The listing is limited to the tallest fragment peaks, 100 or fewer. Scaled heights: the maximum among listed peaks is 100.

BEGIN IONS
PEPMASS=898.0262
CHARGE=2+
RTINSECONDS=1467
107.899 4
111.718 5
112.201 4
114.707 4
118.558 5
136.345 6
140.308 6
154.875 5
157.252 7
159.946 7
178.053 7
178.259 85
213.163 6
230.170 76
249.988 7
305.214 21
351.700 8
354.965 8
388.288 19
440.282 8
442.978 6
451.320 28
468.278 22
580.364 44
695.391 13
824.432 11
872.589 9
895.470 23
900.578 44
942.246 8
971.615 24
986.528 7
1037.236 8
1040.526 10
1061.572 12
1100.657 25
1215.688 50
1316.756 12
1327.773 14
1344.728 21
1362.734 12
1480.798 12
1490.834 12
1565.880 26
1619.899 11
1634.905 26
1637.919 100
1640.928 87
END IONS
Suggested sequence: (tmtpro)-YK(tmtpro)AEDEK(tmtpro), 99%
Molecular formula: C62[13C]21H134N12[15N]6O24
Calculated mass: 1794.0345 Da
Mass error: +1.9 ppm
Matched intensity: 36%
Backbone bonds with an ion: 6 of 6
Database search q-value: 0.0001
Protein: Heat shock cognate 71 kDa protein (Hspa8, P63017)
Protein positions: 525-531
Protein's organism: Mus musculus
Precursor neutral mass: 1794.038 Da
Identified fragments: tag ion at 305.214, a1 at 440.282, y1 at 451.320, b1 at 468.278, y2 at 580.364, y3 at 695.391, y4 at 824.432, a2 at 872.589, y5 at 895.470, b2 at 900.578, b3 at 971.615, b4 at 1100.657, b5 at 1215.688, y6 at 1327.773, b6 at 1344.728

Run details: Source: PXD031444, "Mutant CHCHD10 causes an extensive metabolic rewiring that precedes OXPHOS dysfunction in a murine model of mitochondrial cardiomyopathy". Species sampled: Mus musculus. Conditions of this sample: material: heart. Protease: trypsin. Note that the data were acquired on Orbitrap Fusion Lumos with HCD fragmentation.